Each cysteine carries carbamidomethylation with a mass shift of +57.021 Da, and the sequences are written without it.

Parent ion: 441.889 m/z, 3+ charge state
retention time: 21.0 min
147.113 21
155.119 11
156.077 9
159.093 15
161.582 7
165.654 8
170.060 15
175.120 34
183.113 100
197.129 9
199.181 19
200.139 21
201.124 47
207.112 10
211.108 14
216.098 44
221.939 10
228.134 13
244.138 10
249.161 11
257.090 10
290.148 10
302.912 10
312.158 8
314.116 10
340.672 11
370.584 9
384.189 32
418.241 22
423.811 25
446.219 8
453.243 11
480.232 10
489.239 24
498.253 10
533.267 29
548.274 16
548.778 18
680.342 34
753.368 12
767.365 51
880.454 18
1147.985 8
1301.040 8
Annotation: 175.120 y1 +R | 290.148 y2 +D | 418.241 y3 +K | 533.267 y4 +D | 680.342 y5 +F | 340.672 y5(2+) | 767.365 y6 +S | 384.189 y6(2+) | 880.454 y7 +L | 548.274 y9(2+) +TN | 489.239 y8-NH3(2+) | 211.108 b2-H2O | 312.158 b3-H2O | 201.124 a2 | 200.139 internal-NL-CO | 216.098 internal-TN | 228.134 internal-NL | 548.778 y9(2+) M+1
Sequence: EVTNLSFDKDR
Match confidence: secure, 99%
Other possibilities: none close
Theoretical neutral mass: 1322.6466 Da; Neutral mass: 1322.645 Da

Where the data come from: The sample: organism: Plasmodium falciparum; strain: NF54; extract: streptavidin pull-down of biotinylated proteins; method: nanoLC-MS/MS Orbitrap Exploris 480 DDA positive mode. The protease here was trypsin. Note that fragmentation was by HCD.